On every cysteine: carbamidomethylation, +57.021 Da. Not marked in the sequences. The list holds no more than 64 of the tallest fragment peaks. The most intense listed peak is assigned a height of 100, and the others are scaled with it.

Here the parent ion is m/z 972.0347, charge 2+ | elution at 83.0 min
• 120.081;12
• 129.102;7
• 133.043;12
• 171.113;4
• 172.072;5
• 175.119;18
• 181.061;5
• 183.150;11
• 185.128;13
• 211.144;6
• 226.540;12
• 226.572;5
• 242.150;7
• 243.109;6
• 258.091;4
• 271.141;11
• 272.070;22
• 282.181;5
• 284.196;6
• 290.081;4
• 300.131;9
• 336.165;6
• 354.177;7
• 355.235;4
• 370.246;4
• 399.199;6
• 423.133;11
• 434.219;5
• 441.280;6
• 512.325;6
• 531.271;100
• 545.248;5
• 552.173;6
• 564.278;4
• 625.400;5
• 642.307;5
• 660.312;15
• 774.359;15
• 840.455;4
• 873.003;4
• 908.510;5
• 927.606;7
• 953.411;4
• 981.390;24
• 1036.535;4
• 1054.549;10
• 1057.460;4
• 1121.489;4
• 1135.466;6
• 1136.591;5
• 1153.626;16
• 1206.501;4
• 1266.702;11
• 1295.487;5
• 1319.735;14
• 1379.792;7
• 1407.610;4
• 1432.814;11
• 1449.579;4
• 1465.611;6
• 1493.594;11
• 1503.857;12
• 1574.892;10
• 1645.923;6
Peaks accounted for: 564.278 (y5); 185.128 (b2 +LA); 284.196 (b3 +V); 355.235 (b4 +A); 1054.549 (b10); 1153.626 (b11 +V); 1266.702 (b12 +L); 1379.792 (b13 +I); 1036.535 (b10-H2O); 1136.591 (b11-NH3); 120.081 (immonium F)
Shortlist:
  LAVANENDKVVLIQNGVF - 0.90
Mods: none; Elemental formula: C87H143N23O27; Intensity explained: 16%; Bond coverage: 7 of 17; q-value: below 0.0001; Protein: Sulfur relay protein TusB/DsrH (Ferpe_0827, H9UBQ0); Residues: 19-36; Neutral mass: 1942.055 Da; Peptide ends: one end was not made by the enzyme; Residues the ladder does not order: L1-A2, N5-V10, Q14-F18

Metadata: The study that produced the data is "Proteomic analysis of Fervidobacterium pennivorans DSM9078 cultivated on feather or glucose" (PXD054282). Species of origin: Fervidobacterium pennivorans DSM 9078. The sample: strain: DSM 9078; genome: CP003260. Digestion protease: trypsin. The spectra were recorded on Orbitrap Exploris 480.